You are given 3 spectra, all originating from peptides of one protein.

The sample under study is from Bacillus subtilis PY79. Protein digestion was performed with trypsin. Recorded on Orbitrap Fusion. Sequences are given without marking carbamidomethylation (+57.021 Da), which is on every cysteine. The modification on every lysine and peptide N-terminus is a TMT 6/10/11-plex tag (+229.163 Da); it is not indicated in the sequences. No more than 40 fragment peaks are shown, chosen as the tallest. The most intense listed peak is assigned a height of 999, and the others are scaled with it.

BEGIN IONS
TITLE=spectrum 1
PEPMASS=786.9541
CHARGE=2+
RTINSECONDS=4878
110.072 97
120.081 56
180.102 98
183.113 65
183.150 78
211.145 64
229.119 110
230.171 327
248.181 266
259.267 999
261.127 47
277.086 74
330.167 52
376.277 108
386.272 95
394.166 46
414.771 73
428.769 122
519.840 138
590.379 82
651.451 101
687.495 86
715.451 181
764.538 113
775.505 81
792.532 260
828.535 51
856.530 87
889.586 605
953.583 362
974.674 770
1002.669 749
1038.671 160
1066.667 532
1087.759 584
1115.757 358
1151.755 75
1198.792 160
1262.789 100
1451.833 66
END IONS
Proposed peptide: RPM(ox)ILPIIM(ox)EV
Conf.: 0.99
Close rivals: none found
Annotation: y2-H2O = 229.119, intact tag = 230.171, y3-CH4SO = 330.167, b1 = 386.272, y3 = 394.166, b5²⁺ = 428.769, b8²⁺ = 590.379, b5-CH4SO = 792.532, a5 = 828.535, b5 = 856.530, b6-CH4SO = 889.586, b6 = 953.583, b7-CH4SO = 1002.669, a7 = 1038.671, b7 = 1066.667, b8-CH4SO = 1115.757, b9-CH4SO = 1262.789

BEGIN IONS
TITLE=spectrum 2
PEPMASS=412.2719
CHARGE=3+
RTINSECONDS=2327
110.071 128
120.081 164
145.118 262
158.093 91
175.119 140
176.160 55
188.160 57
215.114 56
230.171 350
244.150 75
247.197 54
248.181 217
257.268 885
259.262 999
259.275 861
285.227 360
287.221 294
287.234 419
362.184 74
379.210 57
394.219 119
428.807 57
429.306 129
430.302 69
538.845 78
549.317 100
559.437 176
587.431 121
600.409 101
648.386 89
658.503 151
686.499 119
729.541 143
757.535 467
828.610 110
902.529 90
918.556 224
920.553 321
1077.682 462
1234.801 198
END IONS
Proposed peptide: KVAVFGR
Conf.: 0.99
Close rivals: none found
Annotation: immonium F = 120.081, y1-NH3 = 158.093, y1 = 175.119, y2-NH3 = 215.114, intact tag = 230.171, y3-NH3 = 362.184, y3 = 379.210, b4²⁺ = 428.807, y5 = 549.317, a1 = 559.437, b1 = 587.431, y6 = 648.386, a2 = 658.503, b2 = 686.499, a3 = 729.541, b3 = 757.535, precursor = 1234.801

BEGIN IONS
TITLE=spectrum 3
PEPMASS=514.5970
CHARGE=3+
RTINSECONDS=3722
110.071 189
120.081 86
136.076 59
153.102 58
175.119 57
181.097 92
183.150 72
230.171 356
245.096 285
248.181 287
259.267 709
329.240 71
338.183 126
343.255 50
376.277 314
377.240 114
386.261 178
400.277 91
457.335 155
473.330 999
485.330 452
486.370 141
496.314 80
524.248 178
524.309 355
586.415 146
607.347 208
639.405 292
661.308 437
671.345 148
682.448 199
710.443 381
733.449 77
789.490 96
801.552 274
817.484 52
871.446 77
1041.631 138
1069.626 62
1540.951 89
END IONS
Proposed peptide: FFM(ox)PIHGEYR
Conf.: 0.99
Close rivals: none found
Annotation: immonium H = 110.071, immonium F = 120.081, immonium Y = 136.076, y1 = 175.119, intact tag = 230.171, y2 = 338.183, b1 = 377.240, a2 = 496.314, y4 = 524.248, b2 = 524.309, b3-CH4SO = 607.347, y5 = 661.308, b3 = 671.345, b5-CH4SO = 817.484, y7 = 871.446

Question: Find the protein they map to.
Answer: Ribonuclease J1 (rnjA, Q45493).

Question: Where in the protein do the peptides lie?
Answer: KVAVFGR (251-257), FFMPIHGEYR (385-394), RPMILPIIMEV (545-555).

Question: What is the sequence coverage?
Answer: The covered part amounts to 28 of 555 residues (5%).